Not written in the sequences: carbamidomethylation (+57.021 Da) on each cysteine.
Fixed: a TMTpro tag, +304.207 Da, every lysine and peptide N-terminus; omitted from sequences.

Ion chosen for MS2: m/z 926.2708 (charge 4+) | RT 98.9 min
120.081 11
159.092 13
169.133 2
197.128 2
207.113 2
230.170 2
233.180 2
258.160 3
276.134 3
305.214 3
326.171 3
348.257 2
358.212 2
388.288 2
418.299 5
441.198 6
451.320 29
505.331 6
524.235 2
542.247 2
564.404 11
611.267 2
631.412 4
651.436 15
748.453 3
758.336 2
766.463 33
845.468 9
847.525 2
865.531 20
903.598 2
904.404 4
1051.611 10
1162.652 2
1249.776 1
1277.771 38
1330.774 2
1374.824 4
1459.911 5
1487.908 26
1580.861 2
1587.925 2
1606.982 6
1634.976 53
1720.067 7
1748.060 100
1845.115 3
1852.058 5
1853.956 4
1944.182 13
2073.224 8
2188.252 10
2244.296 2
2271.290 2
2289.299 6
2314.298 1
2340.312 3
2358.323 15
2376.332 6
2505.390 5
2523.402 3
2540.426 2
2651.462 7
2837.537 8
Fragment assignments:
- y1 +K, 451.320
- y2 +L, 564.404
- y3 +S, 651.436
- y4 +D, 766.463
- y5 +V, 865.531
- y6 +W, 1051.611
- b1 +L, 418.299
- b2 +S, 505.331
- b5 +PQD, 845.468
- b6 +K, 1277.771
- b7 +P, 1374.824
- b8 +I, 1487.908
- b9 +F, 1634.976
- b10 +L, 1748.060
- b11 +P, 1845.115
- b12 +V, 1944.182
- b13 +E, 2073.224
- b14 +D, 2188.252
- b15 +T, 2289.299
- b16 +S, 2376.332
- b17 +F, 2523.402
- b18 +Q, 2651.462
- b19 +W, 2837.537
- y4-H2O, 748.453
- y5-H2O, 847.525
- y7-NH3, 1162.652
- b15-H2O, 2271.290
- b16-H2O, 2358.323
- b17-H2O, 2505.390
- a6, 1249.776
- a8, 1459.911
- a9, 1606.982
- a10, 1720.067
- int PV-CO, 169.133
- int PV, 197.128
- int FQ, 276.134
- int PVE, 326.171
- int PIF, 358.212
- int PVED, 441.198
- int PVEDT, 542.247
- imm F, 120.081
- imm W, 159.092
- intact tag, 305.214
Interpretation: LSPQDKPIFLPVEDTSFQWVDSLK, firm, 99%
Modifications: only the fixed ones | Formula: C154[13C]21H272N32[15N]6O48 | Calculated monoisotopic mass: 3701.0538 Da | Error: +0.1 ppm | Explained intensity: 91% | Cleavages seen: 21 of 23 | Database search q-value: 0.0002 | Order not shown by the fragments: P3-D5

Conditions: Species sampled: Rattus norvegicus. Conditions of this sample: material: hippocampus; time: aged (70 weeks old at start); tmt mix: ethanol gavage and water gavage rats; fraction: 11. Peptides were generated by digestion with trypsin. The mass spectrometer used for acquisition was Q Exactive HF.